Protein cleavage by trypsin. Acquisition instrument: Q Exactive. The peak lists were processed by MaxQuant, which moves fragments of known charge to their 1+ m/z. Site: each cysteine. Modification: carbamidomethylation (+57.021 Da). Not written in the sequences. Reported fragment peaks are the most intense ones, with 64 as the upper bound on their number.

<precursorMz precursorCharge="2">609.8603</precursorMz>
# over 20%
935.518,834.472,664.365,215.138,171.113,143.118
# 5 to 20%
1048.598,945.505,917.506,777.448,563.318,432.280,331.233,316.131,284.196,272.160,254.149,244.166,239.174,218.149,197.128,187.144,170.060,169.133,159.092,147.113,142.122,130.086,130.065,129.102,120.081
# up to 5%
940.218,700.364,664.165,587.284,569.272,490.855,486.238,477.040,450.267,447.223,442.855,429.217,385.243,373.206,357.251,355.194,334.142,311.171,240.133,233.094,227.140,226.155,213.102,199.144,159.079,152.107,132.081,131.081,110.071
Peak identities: 129.102 y1-H2O; 130.086 y1-NH3; 143.118 a2; 147.113 y1; 171.113 b2; 187.144 internal LT-CO; 197.128 internal LT-H2O; 215.138 internal LT; 218.149 y2; 233.094 internal TM; 254.149 internal LTG-H2O; 272.160 internal LTG; 284.196 b3; 316.131 internal TMT-H2O; 331.233 y3; 334.142 internal TMT; 357.251 a4; 373.206 internal TGLT; 385.243 b4; 432.280 y4; 447.223 internal LTMT; 563.318 y5; 664.365 y6; 777.448 y7; 834.472 y8; 917.506 y9-H2O; 935.518 y9; 1048.598 y10
First choice: GILTGLTMTIAK
Certainty: high, 99%
Mods: none
Chemical formula: C54H99N13O16S
Error: +0.6 ppm
Intensity explained: 76%
Cleavages seen: 10 of 11
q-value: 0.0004
Observed mass: 1217.706 Da
Order not fixed by the main ion series: G1-I2